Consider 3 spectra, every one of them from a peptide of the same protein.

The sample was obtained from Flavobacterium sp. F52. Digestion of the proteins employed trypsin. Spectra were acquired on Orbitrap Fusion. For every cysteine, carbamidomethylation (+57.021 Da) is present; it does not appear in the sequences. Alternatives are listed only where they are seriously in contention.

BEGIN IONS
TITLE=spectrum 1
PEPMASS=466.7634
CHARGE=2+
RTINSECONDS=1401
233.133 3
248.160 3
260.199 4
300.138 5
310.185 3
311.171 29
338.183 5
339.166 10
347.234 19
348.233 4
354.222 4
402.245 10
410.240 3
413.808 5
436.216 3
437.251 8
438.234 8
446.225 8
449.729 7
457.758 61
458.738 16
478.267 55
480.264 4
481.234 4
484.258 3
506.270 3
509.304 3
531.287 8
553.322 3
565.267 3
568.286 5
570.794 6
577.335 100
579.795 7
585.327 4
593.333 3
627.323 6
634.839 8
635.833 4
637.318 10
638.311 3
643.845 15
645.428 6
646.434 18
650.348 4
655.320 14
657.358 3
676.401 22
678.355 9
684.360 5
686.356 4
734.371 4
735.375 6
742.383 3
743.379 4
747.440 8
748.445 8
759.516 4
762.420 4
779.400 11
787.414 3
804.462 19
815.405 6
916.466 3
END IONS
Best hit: QGAVVMSLK
Est. probability: 0.99
Interpreted peaks:
mz,ion
260.20,y_2
338.18,b_4-H2O
339.17,b_4-NH3
437.25,b_5-H2O
438.23,b_5-NH3
457.76,parent-H2O^2
478.27,y_4
568.29,b_6-H2O
577.34,y_5
655.32,b_7-H2O
676.40,y_6
747.44,y_7
804.46,y_8
Apparently also in the isolation window: IKELHTFEGLGR (3+), giving y_4 402.25, y_5 531.29, y_6 678.36, y_7 779.40, y_8 916.47

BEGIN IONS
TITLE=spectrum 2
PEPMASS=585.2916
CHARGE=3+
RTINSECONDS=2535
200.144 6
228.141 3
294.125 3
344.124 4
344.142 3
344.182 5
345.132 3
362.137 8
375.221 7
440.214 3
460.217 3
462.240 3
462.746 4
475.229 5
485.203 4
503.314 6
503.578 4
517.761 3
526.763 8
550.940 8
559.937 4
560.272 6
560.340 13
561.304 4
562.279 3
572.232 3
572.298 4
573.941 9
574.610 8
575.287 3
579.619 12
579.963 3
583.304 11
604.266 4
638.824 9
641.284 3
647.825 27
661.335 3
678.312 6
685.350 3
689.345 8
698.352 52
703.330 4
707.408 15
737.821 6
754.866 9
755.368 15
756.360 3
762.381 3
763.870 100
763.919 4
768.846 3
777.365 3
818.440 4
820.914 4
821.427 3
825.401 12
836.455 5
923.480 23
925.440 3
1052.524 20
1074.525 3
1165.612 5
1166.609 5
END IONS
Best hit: NIMTELESEFGKEVK
Est. probability: 0.99
Interpreted peaks:
mz,ion
344.12,internal MTE-H2O
344.18,internal TEL
362.14,internal MTE
375.22,y_3
460.22,b_4
462.24,y_8^2
503.31,y_4
517.76,y_9-H2O^2
526.76,y_9^2
560.34,y_5
572.23,b_5-NH3
579.62,parent-NH3^3
583.30,y_10^2
638.82,y_11-H2O^2
647.83,y_11^2
689.35,y_12-H2O^2
698.35,y_12^2
707.41,y_6
754.87,y_13-H2O^2
755.37,y_13-NH3^2
763.87,y_13^2
818.44,y_7-H2O
836.46,y_7
923.48,y_8
1052.52,y_9
1165.61,y_10
1166.61,y_10 13C

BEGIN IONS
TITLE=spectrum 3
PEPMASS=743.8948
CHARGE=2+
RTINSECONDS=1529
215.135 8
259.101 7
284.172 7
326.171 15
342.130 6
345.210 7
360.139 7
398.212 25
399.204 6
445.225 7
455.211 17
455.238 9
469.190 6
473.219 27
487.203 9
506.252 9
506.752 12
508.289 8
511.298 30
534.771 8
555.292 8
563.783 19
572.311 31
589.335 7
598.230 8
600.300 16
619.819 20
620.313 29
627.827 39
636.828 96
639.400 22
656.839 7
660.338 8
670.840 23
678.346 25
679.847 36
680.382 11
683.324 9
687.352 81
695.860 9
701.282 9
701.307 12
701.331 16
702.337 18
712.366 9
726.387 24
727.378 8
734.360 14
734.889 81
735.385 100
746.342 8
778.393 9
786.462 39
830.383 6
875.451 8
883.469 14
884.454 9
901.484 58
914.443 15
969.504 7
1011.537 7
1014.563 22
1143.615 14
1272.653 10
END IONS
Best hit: LTEELDFKLNHK
Est. probability: 0.99
Interpreted peaks:
mz,ion
215.14,b_2
284.17,y_2
326.17,b_3-H2O
342.13,internal TEE-H2O
360.14,internal TEE
398.21,y_3
445.23,a_4
455.21,b_4-H2O
473.22,b_4
487.20,internal EELD
511.30,y_4
572.31,y_9^2
627.83,y_10-H2O^2
636.83,y_10^2
639.40,y_5
670.84,b_11^2
678.35,y_11-H2O^2
683.32,b_6-H2O
687.35,y_11^2
701.33,b_6
734.89,parent-H2O^2
735.39,parent-NH3^2
786.46,y_6
830.38,b_7-H2O
883.47,y_7-H2O
884.45,y_7-NH3
901.48,y_7
1014.56,y_8
1143.62,y_9
1272.65,y_10

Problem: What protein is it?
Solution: ACT_7 domain containing protein (BB050_01407, A0A1G5BJH3, Flavobacterium anhuiense).

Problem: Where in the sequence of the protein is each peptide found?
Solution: NIMTELESEFGKEVK (35-49), QGAVVMSLK (50-58), LTEELDFKLNHK (60-71).

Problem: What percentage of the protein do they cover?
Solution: Coverage by residue: 36 of 218 (17%).